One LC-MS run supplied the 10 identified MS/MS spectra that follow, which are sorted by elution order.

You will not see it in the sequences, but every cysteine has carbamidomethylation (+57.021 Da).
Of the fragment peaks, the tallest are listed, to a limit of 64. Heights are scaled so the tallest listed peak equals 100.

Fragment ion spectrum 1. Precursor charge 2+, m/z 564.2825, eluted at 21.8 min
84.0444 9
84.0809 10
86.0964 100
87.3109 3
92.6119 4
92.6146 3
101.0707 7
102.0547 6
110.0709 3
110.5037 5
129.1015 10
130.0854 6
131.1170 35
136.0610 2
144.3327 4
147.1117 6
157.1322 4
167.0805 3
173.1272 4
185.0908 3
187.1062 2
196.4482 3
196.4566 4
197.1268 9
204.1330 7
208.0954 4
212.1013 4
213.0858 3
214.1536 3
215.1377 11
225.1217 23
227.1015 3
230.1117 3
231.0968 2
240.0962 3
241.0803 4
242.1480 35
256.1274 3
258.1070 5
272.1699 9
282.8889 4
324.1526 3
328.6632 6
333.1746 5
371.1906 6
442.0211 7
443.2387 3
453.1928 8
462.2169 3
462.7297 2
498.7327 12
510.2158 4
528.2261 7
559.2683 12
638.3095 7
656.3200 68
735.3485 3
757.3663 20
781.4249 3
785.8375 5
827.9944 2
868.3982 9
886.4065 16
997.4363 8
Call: LQETPPEEGK
Confidence: 99%
Could also be: none found
Identified fragments: 84.04 (imm. E-H2O) | 84.08 (imm. K-NH3) | 86.10 (imm. L/I) | 101.07 (imm. Q) | 102.05 (imm. E) | 129.10 (y(1)-H2O) | 130.09 (y(1)-NH3) | 147.11 (y(1)) | 187.11 (y(2)-NH3) | 204.13 (y(2)) | 213.09 (int ET-H2O) | 214.15 (a(2)) | 225.12 (b(2)-NH3) | 227.10 (int PE) | 230.11 (int QE-CO) | 231.10 (int ET) | 240.10 (int QE-H2O) | 242.15 (b(2)) | 258.11 (int QE) | 324.15 (int PPE) | 328.66 (y(6)++) | 333.17 (y(3)) | 371.19 (b(3)) | 453.19 (int PPEE) | 462.22 (y(4)) | 498.73 (y(9)-H2O++) | 510.22 (int PPEEG) | 559.27 (y(5)) | 638.31 (y(6)-H2O) | 656.32 (y(6)) | 757.37 (y(7)) | 868.40 (y(8)-H2O) | 886.41 (y(8)) | 997.44 (y(9)-NH3)

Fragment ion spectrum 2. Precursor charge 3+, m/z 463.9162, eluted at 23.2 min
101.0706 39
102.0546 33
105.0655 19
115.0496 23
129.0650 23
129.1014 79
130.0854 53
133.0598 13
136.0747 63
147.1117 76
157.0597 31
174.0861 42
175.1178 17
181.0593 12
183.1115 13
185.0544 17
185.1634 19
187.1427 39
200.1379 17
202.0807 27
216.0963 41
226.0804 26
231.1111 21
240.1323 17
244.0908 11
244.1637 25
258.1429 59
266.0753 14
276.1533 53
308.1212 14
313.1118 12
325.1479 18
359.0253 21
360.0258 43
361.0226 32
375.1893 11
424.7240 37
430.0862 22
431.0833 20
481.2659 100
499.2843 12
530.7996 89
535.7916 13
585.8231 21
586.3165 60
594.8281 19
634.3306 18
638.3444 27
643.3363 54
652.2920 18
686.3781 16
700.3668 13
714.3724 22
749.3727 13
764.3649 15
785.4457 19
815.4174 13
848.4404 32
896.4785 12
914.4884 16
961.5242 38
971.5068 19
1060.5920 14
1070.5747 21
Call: NSQVIVRTSEEK
Confidence: 99%
Could also be: none found
Identified fragments: 101.07 (imm. Q) | 102.05 (imm. E) | 129.10 (y(1)-H2O) | 130.09 (y(1)-NH3) | 147.11 (y(1)) | 174.09 (a(2)) | 185.05 (b(2)-NH3) | 202.08 (b(2)) | 216.10 (int SQ) | 258.14 (y(2)-H2O) | 276.15 (y(2)) | 313.11 (b(3)-NH3) | 375.19 (y(6)++) | 424.72 (y(7)++) | 481.27 (y(8)++) | 530.80 (y(9)++) | 585.82 (y(10)-H2O++) | 586.32 (y(10)-NH3++) | 594.83 (y(10)++) | 638.34 (y(11)++) | 749.37 (y(6)) | 848.44 (y(7)) | 961.52 (y(8)) | 1060.59 (y(9))

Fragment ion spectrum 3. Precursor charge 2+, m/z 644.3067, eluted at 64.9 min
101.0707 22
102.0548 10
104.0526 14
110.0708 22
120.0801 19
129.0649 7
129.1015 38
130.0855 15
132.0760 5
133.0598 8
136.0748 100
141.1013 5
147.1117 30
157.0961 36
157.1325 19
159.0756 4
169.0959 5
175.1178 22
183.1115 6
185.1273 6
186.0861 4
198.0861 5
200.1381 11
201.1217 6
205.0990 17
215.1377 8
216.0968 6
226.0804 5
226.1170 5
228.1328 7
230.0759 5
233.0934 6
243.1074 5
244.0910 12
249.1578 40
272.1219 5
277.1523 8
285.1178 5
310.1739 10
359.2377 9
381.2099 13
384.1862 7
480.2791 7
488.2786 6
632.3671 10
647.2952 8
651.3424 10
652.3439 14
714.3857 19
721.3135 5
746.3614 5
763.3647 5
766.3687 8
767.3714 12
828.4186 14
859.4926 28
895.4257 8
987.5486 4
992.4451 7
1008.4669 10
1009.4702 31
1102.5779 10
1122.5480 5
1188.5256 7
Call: VGDGMNAYVAYK
Confidence: 99%
Could also be: none found
Identified fragments: 104.05 (imm. M) | 129.10 (a(2)) | 130.09 (y(1)-NH3) | 136.07 (imm. Y) | 147.11 (y(1)) | 157.10 (b(2)) | 230.08 (int GDG) | 272.12 (b(3)) | 310.17 (y(2)) | 381.21 (y(3)) | 480.28 (y(4)) | 828.42 (y(7)) | 1188.53 (y(11))
Probably mixed in: YLNQDYEALR [z=2] - 175.12 (y(1)) | 277.15 (b(2)) | 359.24 (y(3)) | 488.28 (y(4)) | 651.34 (y(5)) | 766.37 (y(6)) | 1008.47 (y(8))

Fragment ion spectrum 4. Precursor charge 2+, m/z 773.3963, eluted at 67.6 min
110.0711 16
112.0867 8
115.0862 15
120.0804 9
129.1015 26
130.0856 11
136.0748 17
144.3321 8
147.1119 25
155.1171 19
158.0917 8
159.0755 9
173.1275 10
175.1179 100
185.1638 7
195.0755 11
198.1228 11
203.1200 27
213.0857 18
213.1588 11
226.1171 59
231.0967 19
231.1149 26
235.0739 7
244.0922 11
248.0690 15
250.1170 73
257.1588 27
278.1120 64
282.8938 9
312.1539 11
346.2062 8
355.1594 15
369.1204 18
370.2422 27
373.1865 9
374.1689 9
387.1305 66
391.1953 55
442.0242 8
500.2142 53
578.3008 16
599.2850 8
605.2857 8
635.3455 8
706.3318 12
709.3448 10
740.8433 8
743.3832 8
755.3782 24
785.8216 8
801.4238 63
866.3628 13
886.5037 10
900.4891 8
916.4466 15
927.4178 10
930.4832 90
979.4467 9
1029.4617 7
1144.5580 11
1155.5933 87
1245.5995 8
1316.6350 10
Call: NYLPQPEQASSLAK
Confidence: 90%
Could also be: none found
Identified fragments: 129.10 (y(1)-H2O) | 130.09 (y(1)-NH3) | 136.07 (imm. Y) | 147.11 (y(1)) | 250.12 (a(2)) | 278.11 (b(2)) | 355.16 (int QPE) | 373.19 (b(3)-H2O) | 374.17 (b(3)-NH3) | 391.20 (b(3)) | 578.30 (y(11)++) | 599.29 (b(5)-NH3) | 930.48 (y(9)) | 1155.59 (y(11))

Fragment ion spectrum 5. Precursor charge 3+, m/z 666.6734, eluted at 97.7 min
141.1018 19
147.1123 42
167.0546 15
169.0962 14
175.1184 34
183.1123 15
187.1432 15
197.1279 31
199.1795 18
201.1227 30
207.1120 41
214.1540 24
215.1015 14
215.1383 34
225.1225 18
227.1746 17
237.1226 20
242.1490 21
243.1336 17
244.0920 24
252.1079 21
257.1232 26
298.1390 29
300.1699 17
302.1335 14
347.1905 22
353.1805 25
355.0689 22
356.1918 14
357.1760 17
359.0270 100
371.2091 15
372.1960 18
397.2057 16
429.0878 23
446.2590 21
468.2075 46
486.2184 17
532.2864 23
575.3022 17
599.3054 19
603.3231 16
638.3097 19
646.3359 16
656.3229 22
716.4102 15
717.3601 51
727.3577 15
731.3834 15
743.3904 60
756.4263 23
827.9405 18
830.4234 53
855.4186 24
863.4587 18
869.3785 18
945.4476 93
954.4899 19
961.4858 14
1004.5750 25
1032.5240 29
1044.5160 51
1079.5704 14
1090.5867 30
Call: ELQDIGAQVVDSPAEVAEK
Confidence: 99%
Could also be: none found
Identified fragments: 141.10 (int PA-CO) | 147.11 (y(1)) | 169.10 (int PA) | 214.15 (int LQ-CO) | 215.10 (int VD) | 215.14 (a(2)) | 225.12 (b(2)-H2O) | 242.15 (int LQ) | 243.13 (b(2)) | 244.09 (int QD) | 257.12 (int GAQ) | 298.14 (int PAE) | 302.13 (int VDS) | 347.19 (y(3)) | 353.18 (b(3)-H2O) | 356.19 (int GAQV) | 357.18 (int LQD) | 372.20 (y(7)++) | 397.21 (int PAEV) | 446.26 (y(4)) | 468.21 (b(4)-H2O) | 486.22 (b(4)) | 575.30 (y(5)) | 599.31 (b(5)) | 638.31 (b(6)-H2O) | 646.34 (y(6)) | 656.32 (b(6)) | 727.36 (b(7)) | 743.39 (y(7)) | 830.42 (y(8)) | 855.42 (b(8)) | 945.45 (y(9)) | 954.49 (b(9)) | 1044.52 (y(10))

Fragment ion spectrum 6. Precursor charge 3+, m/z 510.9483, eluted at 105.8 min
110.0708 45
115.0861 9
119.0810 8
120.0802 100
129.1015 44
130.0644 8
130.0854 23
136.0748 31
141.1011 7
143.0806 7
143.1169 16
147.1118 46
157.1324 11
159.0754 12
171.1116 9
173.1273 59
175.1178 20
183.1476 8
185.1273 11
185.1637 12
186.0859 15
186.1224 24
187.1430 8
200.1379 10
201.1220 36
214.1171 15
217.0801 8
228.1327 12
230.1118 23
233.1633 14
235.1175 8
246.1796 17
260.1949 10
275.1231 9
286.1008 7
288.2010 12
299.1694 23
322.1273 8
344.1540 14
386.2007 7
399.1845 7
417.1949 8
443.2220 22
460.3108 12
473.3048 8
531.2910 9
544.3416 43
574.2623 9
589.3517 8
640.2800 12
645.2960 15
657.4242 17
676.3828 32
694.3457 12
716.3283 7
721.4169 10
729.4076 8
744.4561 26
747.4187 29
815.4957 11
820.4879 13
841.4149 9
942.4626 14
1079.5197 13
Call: TQNVMAAASIANIVK
Confidence: 99%
Could also be: none found
Identified fragments: 129.10 (y(1)-H2O) | 130.09 (y(1)-NH3) | 147.11 (y(1)) | 214.12 (int AAA) | 230.11 (b(2)) | 246.18 (y(2)) | 299.17 (int IAN) | 344.15 (b(3)) | 386.20 (int SIAN) | 443.22 (b(4)) | 473.30 (y(4)) | 544.34 (y(5)) | 574.26 (b(5)) | 645.30 (b(6)) | 657.42 (y(6)) | 716.33 (b(7)) | 744.46 (y(7)) | 815.50 (y(8))

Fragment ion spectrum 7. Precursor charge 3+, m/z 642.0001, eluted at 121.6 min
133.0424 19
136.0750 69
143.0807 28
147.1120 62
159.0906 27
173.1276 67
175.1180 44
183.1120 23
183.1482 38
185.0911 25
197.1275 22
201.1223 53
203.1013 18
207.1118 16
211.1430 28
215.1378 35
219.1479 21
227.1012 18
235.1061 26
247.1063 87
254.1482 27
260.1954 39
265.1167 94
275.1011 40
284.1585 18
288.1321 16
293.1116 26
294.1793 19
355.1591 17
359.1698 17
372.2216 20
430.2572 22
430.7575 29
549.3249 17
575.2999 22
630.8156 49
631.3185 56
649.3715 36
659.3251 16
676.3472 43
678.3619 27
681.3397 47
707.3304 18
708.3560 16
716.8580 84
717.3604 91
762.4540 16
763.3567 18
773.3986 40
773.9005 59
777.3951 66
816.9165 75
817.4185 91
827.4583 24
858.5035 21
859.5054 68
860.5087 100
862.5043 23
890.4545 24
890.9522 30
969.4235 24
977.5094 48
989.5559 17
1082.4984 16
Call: VTAFTQDAISLTTGEELK
Confidence: 90%
Could also be: none found
Identified fragments: 147.11 (y(1)) | 173.13 (a(2)) | 183.11 (b(2)-H2O) | 201.12 (b(2)) | 254.15 (b(3)-H2O) | 260.20 (y(2)) | 575.30 (y(5)) | 659.33 (y(6)-NH3) | 676.35 (y(6)) | 763.36 (b(7)) | 777.40 (y(7)) | 977.51 (y(9))

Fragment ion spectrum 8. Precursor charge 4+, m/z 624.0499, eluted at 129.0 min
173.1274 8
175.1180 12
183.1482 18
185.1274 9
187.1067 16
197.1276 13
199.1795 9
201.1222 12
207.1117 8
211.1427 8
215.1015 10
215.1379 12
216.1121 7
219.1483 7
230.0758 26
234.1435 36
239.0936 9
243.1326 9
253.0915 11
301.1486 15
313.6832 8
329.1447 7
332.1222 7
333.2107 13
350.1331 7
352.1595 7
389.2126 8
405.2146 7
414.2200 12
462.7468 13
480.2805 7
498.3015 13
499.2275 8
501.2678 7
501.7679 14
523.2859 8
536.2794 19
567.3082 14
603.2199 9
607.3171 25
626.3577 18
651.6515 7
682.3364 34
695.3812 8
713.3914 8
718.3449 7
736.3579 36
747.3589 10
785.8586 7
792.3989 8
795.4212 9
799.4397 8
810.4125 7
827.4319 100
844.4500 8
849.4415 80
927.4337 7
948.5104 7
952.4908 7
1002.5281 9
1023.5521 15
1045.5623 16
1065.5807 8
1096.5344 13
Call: GGDVVDHFVGIKDDDELDSFVSK
Confidence: 90%
Could also be: none found
Identified fragments: 230.08 (b(3)) | 234.14 (y(2)) | 301.15 (a(4)) | 329.14 (b(4)) | 333.21 (y(3)) | 389.21 (y(7)-H2O++) | 480.28 (y(4)) | 567.31 (y(5)) | 682.34 (y(6)) | 795.42 (y(7)) | 1096.53 (b(11))

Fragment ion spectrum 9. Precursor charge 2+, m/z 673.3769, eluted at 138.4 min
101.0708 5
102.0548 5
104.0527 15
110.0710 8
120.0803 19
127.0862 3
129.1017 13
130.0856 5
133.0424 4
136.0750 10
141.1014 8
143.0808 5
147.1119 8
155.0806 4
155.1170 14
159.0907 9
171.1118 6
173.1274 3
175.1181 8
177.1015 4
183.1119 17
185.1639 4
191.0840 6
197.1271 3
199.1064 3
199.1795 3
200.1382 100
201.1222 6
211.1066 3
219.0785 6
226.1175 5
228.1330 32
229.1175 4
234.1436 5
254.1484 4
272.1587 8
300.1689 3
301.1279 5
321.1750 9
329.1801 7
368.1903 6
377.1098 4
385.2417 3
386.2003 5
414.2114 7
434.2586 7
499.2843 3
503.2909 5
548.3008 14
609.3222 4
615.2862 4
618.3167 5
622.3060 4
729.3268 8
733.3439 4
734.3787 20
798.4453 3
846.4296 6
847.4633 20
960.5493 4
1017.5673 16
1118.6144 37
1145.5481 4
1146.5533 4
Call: NITGILWNLSSK
Confidence: 99%
Could also be: none found
Identified fragments: 129.10 (y(1)-H2O) | 130.09 (y(1)-NH3) | 147.11 (y(1)) | 159.09 (imm. W) | 171.11 (int GI) | 173.13 (int LS-CO) | 183.11 (int LS-H2O) | 200.14 (a(2)) | 201.12 (int LS) | 211.11 (b(2)-NH3) | 228.13 (b(2)) | 234.14 (y(2)) | 254.15 (int ITG-H2O) | 272.16 (int ITG) | 300.17 (int LW) | 301.13 (int WN) | 321.18 (y(3)) | 329.18 (b(3)) | 368.19 (b(4)-H2O) | 385.24 (int ITGI) | 386.20 (b(4)) | 414.21 (int LWN) | 434.26 (y(4)) | 499.28 (b(5)) | 548.30 (y(5)) | 734.38 (y(6)) | 798.45 (b(7)) | 847.46 (y(7)) | 960.55 (y(8)) | 1017.57 (y(9)) | 1118.61 (y(10))

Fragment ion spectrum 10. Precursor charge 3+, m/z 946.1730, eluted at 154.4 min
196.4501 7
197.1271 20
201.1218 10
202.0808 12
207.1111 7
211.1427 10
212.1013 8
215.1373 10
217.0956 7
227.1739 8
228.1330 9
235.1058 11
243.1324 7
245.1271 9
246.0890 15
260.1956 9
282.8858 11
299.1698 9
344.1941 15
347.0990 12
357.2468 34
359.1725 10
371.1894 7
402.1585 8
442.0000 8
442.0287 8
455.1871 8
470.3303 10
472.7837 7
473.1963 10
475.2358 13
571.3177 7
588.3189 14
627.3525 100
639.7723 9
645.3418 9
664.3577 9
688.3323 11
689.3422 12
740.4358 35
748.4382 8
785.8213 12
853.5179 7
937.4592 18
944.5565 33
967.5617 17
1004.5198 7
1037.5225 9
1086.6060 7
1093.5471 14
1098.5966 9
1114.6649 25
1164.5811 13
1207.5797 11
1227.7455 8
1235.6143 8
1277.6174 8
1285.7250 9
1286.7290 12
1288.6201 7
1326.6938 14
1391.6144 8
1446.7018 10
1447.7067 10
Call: NSEAALAQELNFSAYLGLPVFMIPLK
Confidence: 90%
Could also be: none found
Identified fragments: 202.08 (b(2)) | 260.20 (y(2)) | 344.19 (int PVF) | 357.25 (y(3)) | 371.19 (int QEL) | 402.16 (b(4)) | 455.19 (b(5)-H2O) | 470.33 (y(4)) | 472.78 (y(8)++) | 473.20 (b(5)) | 475.24 (int PVFM) | 588.32 (int PVFMI) | 748.44 (y(6)) | 944.56 (y(8)) | 1114.66 (y(10)) | 1227.75 (y(11)) | 1288.62 (b(12))

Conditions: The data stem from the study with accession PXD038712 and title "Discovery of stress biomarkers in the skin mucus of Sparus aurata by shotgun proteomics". The analysed material came from Sparus aurata. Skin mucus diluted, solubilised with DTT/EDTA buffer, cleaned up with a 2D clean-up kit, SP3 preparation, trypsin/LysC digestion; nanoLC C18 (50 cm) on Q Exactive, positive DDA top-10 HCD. Sample conditions: material: skin mucus; treatment: hypoxia. Protein digestion was performed with trypsin. Measurements were performed with Q Exactive as the instrument.